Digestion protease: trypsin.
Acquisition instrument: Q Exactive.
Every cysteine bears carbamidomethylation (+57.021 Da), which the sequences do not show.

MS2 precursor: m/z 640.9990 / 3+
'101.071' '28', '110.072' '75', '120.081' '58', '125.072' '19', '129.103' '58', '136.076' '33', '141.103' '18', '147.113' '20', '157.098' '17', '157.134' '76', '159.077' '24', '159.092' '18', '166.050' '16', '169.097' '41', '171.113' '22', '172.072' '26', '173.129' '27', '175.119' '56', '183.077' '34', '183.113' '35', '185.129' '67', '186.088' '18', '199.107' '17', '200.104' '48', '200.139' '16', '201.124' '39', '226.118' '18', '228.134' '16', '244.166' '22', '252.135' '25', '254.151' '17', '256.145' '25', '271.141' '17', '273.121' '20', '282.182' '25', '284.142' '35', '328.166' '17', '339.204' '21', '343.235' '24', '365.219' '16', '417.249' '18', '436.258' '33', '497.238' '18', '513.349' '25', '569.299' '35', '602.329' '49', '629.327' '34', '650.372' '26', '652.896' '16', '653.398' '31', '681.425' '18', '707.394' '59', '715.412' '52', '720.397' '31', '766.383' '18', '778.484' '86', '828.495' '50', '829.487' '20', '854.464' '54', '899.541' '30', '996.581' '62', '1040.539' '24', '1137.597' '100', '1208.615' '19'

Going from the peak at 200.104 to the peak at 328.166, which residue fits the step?
Gap 128.062: glutamine (Q), residue mass 128.059.

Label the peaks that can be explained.
y1 (175.119); y5 (650.372); y6 (707.394); y7 (854.464); y8 (1040.539); y9 (1137.597); y9^2+ (569.299); y10 (1208.615); b2 (200.104); b3 (328.166); b2-17 (183.077); b8-18 (766.383); internal SAN (273.121); internal LAP (282.182); imm Q (101.071); imm H (110.072); imm F (120.081); imm W (159.092)

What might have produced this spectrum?
AQQSANLAPWFGPHLQR
Match probability: 0.99

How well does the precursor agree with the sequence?
We calculate m/z 640.9991, so the error is -0.2 ppm.

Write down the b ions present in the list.
b2 and b3.